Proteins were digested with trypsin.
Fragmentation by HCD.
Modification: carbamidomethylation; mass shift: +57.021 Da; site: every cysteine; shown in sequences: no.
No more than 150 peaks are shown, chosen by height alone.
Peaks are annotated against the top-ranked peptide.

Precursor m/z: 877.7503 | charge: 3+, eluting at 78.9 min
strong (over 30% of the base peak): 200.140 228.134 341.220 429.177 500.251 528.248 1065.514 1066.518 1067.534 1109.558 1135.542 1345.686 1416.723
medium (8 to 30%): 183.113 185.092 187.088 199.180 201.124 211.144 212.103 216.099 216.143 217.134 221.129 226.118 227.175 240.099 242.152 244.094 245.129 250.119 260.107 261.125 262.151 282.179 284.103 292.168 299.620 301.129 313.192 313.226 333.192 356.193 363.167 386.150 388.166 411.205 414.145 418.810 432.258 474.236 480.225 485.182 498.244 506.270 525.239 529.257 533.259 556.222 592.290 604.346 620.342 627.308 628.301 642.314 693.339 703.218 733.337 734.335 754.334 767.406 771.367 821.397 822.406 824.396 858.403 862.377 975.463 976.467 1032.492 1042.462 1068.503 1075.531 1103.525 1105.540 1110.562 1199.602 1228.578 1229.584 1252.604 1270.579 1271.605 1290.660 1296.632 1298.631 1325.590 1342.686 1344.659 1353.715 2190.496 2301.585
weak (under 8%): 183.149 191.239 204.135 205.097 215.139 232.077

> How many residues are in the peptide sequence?
The peptide is 22 residues long.

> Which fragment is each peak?
y2: 333.192
y3: 432.258
y4: 592.290
y5: 693.339
y6: 821.397
y6++: 411.205
y8: 1065.514
y8++: 533.259
y9: 1228.578
b8: 862.377
b9: 975.463
b10: 1032.492
b11: 1103.525
y10-NH3: 1325.590
b4-H2O: 429.177
b5-H2O: 528.248
b6-H2O: 627.308
b12-H2O: 1271.605
a11: 1075.531
int. IGA: 242.152
int. GCIG: 388.166
int. PFQT: 474.236
int. PFQTCV: 733.337
int. PFQTCV 13C: 734.335
y6 13C: 822.406
b9 13C: 976.467
y8 13C: 1066.518
y9 13C: 1229.584

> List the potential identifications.
1. EPYGVVGCIGAWNYPFQTCVWK, probability 90%

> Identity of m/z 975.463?
The peak at m/z 975.463 belongs to b9, i.e. the first 9 residues (EPYGVVGCI), charge 1+.

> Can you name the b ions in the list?
b8, b9, b10 and b11.

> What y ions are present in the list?
y2, y3, y4, y5, y6, y8 and y9.

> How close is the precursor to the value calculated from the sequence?
m/z calculated: 877.7435. Resulting error: +7.8 ppm.